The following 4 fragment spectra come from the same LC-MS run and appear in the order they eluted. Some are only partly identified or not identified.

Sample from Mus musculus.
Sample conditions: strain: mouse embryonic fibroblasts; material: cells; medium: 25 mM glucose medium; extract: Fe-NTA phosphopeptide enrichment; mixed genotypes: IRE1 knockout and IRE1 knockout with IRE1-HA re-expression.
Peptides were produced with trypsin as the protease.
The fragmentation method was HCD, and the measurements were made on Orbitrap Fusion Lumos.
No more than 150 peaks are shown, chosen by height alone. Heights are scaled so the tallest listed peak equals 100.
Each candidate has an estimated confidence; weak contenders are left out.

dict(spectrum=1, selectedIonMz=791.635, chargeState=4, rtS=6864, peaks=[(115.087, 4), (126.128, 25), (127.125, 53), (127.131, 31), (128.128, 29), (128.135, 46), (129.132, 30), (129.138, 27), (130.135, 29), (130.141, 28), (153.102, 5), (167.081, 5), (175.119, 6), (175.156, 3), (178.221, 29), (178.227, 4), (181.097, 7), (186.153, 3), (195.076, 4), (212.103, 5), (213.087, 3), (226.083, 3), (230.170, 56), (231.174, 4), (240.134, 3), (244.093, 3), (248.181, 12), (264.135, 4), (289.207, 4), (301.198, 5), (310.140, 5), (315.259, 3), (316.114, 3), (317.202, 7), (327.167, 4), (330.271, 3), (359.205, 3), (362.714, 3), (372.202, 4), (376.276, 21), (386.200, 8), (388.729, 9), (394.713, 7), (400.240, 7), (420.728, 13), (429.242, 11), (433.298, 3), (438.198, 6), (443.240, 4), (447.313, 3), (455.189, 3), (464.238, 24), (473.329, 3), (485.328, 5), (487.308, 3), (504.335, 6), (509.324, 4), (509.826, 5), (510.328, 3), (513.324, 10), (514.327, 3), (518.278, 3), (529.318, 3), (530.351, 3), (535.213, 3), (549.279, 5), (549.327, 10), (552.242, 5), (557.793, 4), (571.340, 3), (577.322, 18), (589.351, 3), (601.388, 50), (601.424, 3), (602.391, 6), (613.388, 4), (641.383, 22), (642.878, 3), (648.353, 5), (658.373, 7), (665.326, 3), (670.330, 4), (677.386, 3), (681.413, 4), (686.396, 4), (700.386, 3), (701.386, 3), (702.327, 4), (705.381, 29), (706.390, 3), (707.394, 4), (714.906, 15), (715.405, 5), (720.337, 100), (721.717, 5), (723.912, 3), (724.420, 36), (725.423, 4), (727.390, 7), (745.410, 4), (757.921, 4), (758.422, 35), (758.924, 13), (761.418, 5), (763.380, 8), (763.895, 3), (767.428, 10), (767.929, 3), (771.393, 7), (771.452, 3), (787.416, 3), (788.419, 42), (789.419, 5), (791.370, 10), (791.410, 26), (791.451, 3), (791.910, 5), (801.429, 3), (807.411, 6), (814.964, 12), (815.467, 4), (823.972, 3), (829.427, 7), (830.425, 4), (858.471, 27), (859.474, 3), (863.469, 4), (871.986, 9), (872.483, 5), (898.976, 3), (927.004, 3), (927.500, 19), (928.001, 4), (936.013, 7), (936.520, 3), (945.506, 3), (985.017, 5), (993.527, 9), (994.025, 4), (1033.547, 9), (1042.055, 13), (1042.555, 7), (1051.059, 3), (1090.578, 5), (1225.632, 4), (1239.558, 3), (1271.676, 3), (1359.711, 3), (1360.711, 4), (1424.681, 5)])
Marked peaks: 126.128 (tag reporter) | 127.125 (tag reporter) | 127.131 (tag reporter) | 128.128 (tag reporter) | 128.135 (tag reporter) | 129.132 (tag reporter) | 129.138 (tag reporter) | 130.135 (tag reporter) | 130.141 (tag reporter) | 213.087 (int(PD)) | 230.170 (whole tag) | 231.174 (whole tag iso1) | 244.093 (int(DQ)) | 289.207 (a1) | 301.198 (y3²⁺) | 310.140 (int(PPD)) | 317.202 (b1) | 376.276 (y1) | 400.240 (b2-CH4SO) | 438.198 (int(PPDQ)) | 455.189 (int(PDQN)) | 464.238 (b2) | 487.308 (y2-NH3) | 504.335 (y2) | 513.324 (b3-CH4SO) | 514.327 (b3-CH4SO iso1) | 549.327 (a3) | 552.242 (int(PPDQN)) | 577.322 (b3) | 589.351 (int(SGSK[+229.1629])) | 601.388 (y3) | 602.391 (y3 iso1) | 641.383 (b4-CH4SO) | 642.878 (y7-H3PO4²⁺) | 665.326 (int(PPDQNL)) | 677.386 (a4) | 686.396 (y8-H3PO4²⁺) | 705.381 (b4) | 706.390 (b4 iso1) | 714.906 (y9-H3PO4²⁺) | 715.405 (y9-H3PO4²⁺ iso1) | 758.422 (y10-H3PO4²⁺) | 758.924 (y10-H3PO4²⁺ iso1) | 761.418 (y4) | 763.895 (y9²⁺) | 788.419 (b5-H3PO4) | 789.419 (b5-H3PO4 iso1) | 807.411 (y10²⁺) | 814.964 (y11-H3PO4²⁺) | 815.467 (y11-H3PO4²⁺ iso1) | 858.471 (y5) | 859.474 (y5 iso1) | 871.986 (y12-H3PO4²⁺) | 872.483 (y12-H3PO4²⁺ iso1) | 927.500 (y6-H3PO4) | 936.013 (y13-H3PO4²⁺) | 936.520 (y13-H3PO4²⁺ iso1) | 993.527 (y14-H3PO4²⁺) | 994.025 (y14-H3PO4²⁺ iso1) | 1042.055 (y15-H3PO4²⁺) | 1042.555 (y15-H3PO4²⁺ iso1) | 1090.578 (y16-H3PO4²⁺)
Assignment: [+229.1629]-SM[+15.9949]LQT[+79.9663]PPDQNLSGSK[+229.1629]S[+79.9663]PC[+57.0215]PQK[+229.1629], 98%
Theoretical neutral mass: 3162.5100 Da
Protein: Serine/arginine repetitive matrix protein 2 (Srrm2, Q8BTI8)
Precursor neutral mass: 3162.511 Da

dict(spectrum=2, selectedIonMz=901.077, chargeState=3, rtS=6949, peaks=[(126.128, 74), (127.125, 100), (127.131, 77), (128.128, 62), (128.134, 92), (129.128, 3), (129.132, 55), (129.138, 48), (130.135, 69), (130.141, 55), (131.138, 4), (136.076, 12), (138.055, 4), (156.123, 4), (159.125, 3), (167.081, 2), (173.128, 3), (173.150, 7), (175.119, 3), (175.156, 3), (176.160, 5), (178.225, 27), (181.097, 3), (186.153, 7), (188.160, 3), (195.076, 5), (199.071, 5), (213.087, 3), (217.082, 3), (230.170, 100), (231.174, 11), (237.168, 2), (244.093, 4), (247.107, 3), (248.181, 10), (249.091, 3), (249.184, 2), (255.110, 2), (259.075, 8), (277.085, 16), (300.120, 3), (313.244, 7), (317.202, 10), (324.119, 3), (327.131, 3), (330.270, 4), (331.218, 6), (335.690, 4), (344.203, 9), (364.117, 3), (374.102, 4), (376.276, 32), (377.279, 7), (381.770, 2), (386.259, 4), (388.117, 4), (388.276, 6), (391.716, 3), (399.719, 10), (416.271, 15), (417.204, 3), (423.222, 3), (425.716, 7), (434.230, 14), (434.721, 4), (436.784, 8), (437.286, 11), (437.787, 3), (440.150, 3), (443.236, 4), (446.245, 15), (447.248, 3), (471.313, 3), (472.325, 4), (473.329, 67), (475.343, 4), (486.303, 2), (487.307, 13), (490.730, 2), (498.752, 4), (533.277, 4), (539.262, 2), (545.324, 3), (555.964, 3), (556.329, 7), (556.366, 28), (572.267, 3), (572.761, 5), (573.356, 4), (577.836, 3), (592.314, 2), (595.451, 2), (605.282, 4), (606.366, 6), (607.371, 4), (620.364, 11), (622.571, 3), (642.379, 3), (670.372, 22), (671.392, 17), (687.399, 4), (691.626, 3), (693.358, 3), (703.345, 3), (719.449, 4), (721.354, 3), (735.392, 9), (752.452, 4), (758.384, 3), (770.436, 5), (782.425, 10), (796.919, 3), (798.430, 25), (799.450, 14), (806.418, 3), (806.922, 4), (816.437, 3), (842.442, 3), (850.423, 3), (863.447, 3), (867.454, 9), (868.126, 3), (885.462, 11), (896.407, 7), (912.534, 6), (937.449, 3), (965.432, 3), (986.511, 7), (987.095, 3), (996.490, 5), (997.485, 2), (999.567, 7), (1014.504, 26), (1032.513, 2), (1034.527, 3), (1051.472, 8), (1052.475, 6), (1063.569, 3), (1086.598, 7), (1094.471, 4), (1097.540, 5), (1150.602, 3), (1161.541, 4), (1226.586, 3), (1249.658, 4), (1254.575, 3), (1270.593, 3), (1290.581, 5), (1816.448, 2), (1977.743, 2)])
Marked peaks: 126.128 (tag reporter) | 127.125 (tag reporter) | 127.131 (tag reporter) | 128.128 (tag reporter) | 128.134 (tag reporter) | 129.128 (tag reporter) | 129.132 (tag reporter) | 129.138 (tag reporter) | 130.135 (tag reporter) | 130.141 (tag reporter) | 131.138 (tag reporter) | 136.076 (Imm-Y) | 230.170 (whole tag) | 231.174 (whole tag iso1) | 237.168 (y2²⁺) | 317.202 (b1) | 364.117 (int(SEM[+15.9949])) | 376.276 (y1) | 377.279 (y1 iso1) | 388.276 (a2) | 416.271 (b2) | 423.222 (y5-H2O²⁺) | 440.150 (int(M[+15.9949]EY)) | 473.329 (y2) | 487.307 (b3) | 556.329 (b4-H3PO4) | 556.366 (y3-CH4SO) | 620.364 (y3) | 670.372 (b5-H3PO4) | 671.392 (y4-CH4SO) | 735.392 (y4) | 798.430 (b6-H3PO4) | 799.450 (y5-CH4SO) | 863.447 (y5) | 885.462 (b7-H3PO4) | 896.407 (b6) | 912.534 (y6-CH4SO) | 965.432 (b7-H2O) | 999.567 (y7-CH4SO) | 1014.504 (b8-H3PO4) | 1063.569 (y7) | 1086.598 (y8-CH4SO) | 1094.471 (b8-H2O) | 1150.602 (y8) | 1161.541 (b9-H3PO4) | 1249.658 (y9-CH4SO) | 1290.581 (b10-H3PO4)
Assignment: [+229.1629]-SVAS[+79.9663]NQSEM[+15.9949]EYSSLQDM[+15.9949]PK[+229.1629], 99%
Theoretical neutral mass: 2700.2066 Da
Protein: Cell cycle and apoptosis regulator protein 2 (Ccar2, Q8VDP4)
Precursor neutral mass: 2700.209 Da

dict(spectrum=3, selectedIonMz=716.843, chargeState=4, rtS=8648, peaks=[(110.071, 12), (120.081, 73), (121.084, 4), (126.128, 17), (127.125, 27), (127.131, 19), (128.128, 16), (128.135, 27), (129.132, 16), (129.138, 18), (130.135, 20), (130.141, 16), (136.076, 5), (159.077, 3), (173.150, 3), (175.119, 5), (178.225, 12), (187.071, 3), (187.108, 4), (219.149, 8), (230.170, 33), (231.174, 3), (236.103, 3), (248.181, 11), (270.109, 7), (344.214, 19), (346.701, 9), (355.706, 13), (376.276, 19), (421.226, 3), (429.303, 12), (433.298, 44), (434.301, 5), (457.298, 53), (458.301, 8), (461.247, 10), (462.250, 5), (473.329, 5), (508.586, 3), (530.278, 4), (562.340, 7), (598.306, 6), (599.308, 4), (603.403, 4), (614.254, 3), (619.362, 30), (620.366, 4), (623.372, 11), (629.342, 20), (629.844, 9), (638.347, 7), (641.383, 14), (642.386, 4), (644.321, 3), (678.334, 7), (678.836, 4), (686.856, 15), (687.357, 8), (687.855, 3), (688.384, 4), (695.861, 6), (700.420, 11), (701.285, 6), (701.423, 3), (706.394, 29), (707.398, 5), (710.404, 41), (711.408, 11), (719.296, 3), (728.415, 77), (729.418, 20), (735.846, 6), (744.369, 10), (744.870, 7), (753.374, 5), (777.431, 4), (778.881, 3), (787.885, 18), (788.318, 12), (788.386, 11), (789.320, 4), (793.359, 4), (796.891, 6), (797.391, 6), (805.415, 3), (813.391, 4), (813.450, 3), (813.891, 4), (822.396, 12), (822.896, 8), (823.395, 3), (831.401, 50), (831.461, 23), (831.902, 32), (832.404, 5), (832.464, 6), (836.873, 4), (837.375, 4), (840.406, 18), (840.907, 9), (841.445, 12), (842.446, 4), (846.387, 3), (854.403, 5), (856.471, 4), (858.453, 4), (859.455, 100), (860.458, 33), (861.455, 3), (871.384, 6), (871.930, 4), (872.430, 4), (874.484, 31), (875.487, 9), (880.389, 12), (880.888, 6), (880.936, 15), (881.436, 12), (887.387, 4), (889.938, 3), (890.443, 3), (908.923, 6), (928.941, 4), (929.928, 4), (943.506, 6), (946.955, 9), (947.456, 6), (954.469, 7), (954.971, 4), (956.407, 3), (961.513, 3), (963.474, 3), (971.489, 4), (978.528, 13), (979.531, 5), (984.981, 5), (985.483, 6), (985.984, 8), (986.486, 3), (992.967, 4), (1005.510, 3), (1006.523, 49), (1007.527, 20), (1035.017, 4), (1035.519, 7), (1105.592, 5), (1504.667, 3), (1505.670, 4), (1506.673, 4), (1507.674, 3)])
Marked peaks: 120.081 (Imm-F) | 121.084 (Imm-F iso1) | 126.128 (tag reporter) | 127.125 (tag reporter) | 127.131 (tag reporter) | 128.128 (tag reporter) | 128.135 (tag reporter) | 129.132 (tag reporter) | 129.138 (tag reporter) | 130.135 (tag reporter) | 130.141 (tag reporter) | 159.077 (int(AS)) | 187.071 (int(DA)) | 187.108 (int(VS)) | 230.170 (whole tag) | 231.174 (whole tag iso1) | 344.214 (b1) | 376.276 (y1) | 429.303 (a2) | 433.298 (y2) | 434.301 (y2 iso1) | 457.298 (b2) | 458.301 (b2 iso1) | 562.340 (y3) | 619.362 (y4) | 620.366 (y4 iso1) | 623.372 (b4-H2O) | 629.342 (y11-H3PO4²⁺) | 629.844 (y11-H3PO4²⁺ iso1) | 641.383 (b4) | 642.386 (b4 iso1) | 678.334 (y11²⁺) | 678.836 (y11²⁺ iso1) | 686.856 (y12-H3PO4²⁺) | 687.357 (y12-H3PO4²⁺ iso1) | 687.855 (y12-H3PO4²⁺ iso2) | 688.384 (y5-H2O) | 700.420 (a5) | 701.423 (a5 iso1) | 706.394 (y5) | 707.398 (y5 iso1) | 710.404 (b5-H2O) | 711.408 (b5-H2O iso1) | 728.415 (b5) | 729.418 (b5 iso1) | 735.846 (y12²⁺) | 744.369 (y13-H3PO4²⁺) | 744.870 (y13-H3PO4²⁺ iso1) | 777.431 (y6) | 787.885 (y14-H3PO4²⁺) | 788.386 (y14-H3PO4²⁺ iso1) | 793.359 (y13²⁺) | 831.401 (y15-H3PO4²⁺) | 831.461 (a6) | 831.902 (y15-H3PO4²⁺ iso1) | 832.404 (y15-H3PO4²⁺ iso2) | 832.464 (a6 iso1) | 836.873 (y14²⁺) | 837.375 (y14²⁺ iso1) | 841.445 (b6-H2O) | 842.446 (b6-H2O iso1) | 856.471 (y7-H2O) | 859.455 (b6) | 860.458 (b6 iso1) | 861.455 (b6 iso2) | 871.384 (y15-H2O²⁺) | 874.484 (y7) | 875.487 (y7 iso1) | 880.389 (y15²⁺) | 880.888 (y15²⁺ iso1) | 880.936 (y16-H3PO4²⁺) | 881.436 (y16-H3PO4²⁺ iso1) | 929.928 (y16²⁺) | 943.506 (y8-H3PO4) | 946.955 (b16-H3PO4²⁺) | 947.456 (b16-H3PO4²⁺ iso1) | 954.469 (y17-H3PO4²⁺) | 954.971 (y17-H3PO4²⁺ iso1) | 978.528 (a7) | 979.531 (a7 iso1) | 1006.523 (b7) | 1007.527 (b7 iso1) | 1105.592 (b8)
Assignment: [+229.1629]-NLPSSMFVSSDDASRS[+79.9663]PASGEGK[+229.1629], 75%; or [+229.1629]-NLPSSMFVSSDDAS[+79.9663]RSPASGEGK[+229.1629], 25%
These differ only in where the modification sits.
Protein: Lariat debranching enzyme (Dbr1, Q923B1)
Precursor neutral mass: 2863.343 Da

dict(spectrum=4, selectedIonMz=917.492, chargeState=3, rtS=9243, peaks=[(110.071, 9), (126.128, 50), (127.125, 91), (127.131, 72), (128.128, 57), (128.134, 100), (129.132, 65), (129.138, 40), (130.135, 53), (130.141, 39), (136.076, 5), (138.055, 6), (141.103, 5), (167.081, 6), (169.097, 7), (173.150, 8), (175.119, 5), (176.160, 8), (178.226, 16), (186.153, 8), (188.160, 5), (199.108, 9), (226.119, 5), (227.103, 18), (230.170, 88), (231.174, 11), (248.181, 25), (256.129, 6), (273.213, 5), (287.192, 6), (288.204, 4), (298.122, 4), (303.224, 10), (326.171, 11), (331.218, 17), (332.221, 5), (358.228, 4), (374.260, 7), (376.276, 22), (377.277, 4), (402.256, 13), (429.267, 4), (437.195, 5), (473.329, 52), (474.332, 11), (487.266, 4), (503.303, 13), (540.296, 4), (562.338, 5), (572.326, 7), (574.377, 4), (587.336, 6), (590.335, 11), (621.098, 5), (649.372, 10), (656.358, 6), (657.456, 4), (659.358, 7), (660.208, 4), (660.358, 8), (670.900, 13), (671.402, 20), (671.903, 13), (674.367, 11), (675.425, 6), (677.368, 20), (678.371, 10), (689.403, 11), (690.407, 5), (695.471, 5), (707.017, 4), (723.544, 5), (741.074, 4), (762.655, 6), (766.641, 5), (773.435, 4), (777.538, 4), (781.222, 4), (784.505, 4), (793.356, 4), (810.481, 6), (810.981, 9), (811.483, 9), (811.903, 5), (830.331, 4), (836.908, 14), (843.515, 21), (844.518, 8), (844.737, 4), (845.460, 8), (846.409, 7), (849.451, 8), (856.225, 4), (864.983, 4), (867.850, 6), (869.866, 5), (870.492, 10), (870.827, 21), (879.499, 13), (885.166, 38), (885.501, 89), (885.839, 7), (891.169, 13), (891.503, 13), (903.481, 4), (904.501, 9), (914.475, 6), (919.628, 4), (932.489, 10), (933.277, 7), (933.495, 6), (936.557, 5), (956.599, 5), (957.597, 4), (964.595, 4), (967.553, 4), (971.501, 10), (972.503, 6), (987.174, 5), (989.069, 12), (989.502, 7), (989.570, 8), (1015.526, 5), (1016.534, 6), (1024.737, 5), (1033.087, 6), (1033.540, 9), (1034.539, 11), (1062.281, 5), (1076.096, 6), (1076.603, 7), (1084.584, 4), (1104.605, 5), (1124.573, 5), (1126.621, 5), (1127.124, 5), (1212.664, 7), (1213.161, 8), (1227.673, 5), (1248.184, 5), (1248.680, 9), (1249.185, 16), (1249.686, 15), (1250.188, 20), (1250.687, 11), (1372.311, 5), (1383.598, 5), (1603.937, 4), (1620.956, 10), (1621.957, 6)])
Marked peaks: 126.128 (tag reporter) | 127.125 (tag reporter) | 127.131 (tag reporter) | 128.128 (tag reporter) | 128.134 (tag reporter) | 129.132 (tag reporter) | 129.138 (tag reporter) | 130.135 (tag reporter) | 130.141 (tag reporter) | 230.170 (whole tag) | 231.174 (whole tag iso1) | 256.129 (int(SPA)) | 303.224 (a1) | 331.218 (b1) | 332.221 (b1 iso1) | 374.260 (a2) | 376.276 (y1) | 377.277 (y1 iso1) | 402.256 (b2) | 473.329 (y2) | 474.332 (y2 iso1) | 503.303 (b3) | 562.338 (a4) | 572.326 (b4-H2O) | 574.377 (y3) | 590.335 (b4) | 649.372 (a5) | 659.358 (b5-H2O) | 670.900 (y10²⁺) | 671.402 (y10²⁺ iso1) | 671.903 (y10²⁺ iso2) | 675.425 (y4) | 677.368 (b5) | 678.371 (b5 iso1) | 810.481 (y13-H3PO4²⁺) | 810.981 (y13-H3PO4²⁺ iso1) | 811.483 (y13-H3PO4²⁺ iso2) | 843.515 (y6) | 844.518 (y6 iso1) | 845.460 (b7) | 914.475 (b8-H2O) | 932.489 (b8) | 933.495 (b8 iso1) | 956.599 (y7) | 957.597 (y7 iso1) | 1015.526 (b9-H2O) | 1016.534 (b9-H2O iso1) | 1033.540 (b9) | 1034.539 (b9 iso1)
Assignment: [+229.1629]-TATSSPASTPLS[+79.9663]PMRLPATTPK[+229.1629], 98%
Theoretical neutral mass: 2749.4491 Da
Protein: Ribosomal RNA processing protein 1 homolog B (Rrp1b, Q91YK2)
Precursor neutral mass: 2749.454 Da